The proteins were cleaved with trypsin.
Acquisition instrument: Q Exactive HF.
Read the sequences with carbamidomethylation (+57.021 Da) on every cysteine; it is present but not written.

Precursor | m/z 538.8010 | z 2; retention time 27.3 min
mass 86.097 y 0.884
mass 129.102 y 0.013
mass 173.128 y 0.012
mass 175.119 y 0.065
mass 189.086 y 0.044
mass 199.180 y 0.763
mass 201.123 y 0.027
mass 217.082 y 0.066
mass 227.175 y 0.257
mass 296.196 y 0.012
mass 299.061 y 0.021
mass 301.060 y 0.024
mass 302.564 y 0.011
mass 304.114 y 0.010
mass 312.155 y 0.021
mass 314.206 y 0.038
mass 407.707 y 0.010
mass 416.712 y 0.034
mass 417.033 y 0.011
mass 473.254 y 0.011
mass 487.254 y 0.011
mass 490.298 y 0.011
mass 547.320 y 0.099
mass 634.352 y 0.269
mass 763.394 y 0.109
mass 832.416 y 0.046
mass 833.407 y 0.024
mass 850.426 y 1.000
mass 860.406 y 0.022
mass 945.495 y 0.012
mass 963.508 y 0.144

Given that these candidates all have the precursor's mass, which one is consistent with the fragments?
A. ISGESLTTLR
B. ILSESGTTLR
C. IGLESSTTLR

The answer is B. The b and y ions that match come to 4 for A, 9 for B and 3 for C.

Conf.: 99%
Annotation: Imm-L/I at 86.097; internal LS-CO at 173.128; y1+ at 175.119; internal SE-CO at 189.086; a2+ at 199.180; internal LS at 201.123; internal SE at 217.082; b2+ at 227.175; b3-H2O+ at 296.196; internal SES at 304.114; b3+ at 314.206; y8-H2O++ at 416.712; y9-H2O++ at 473.254; y4+ at 490.298; y5+ at 547.320; y6+ at 634.352; y7+ at 763.394; y8-H2O+ at 832.416; y8-NH3+ at 833.407; y8+ at 850.426; y9-H2O+ at 945.495; y9+ at 963.508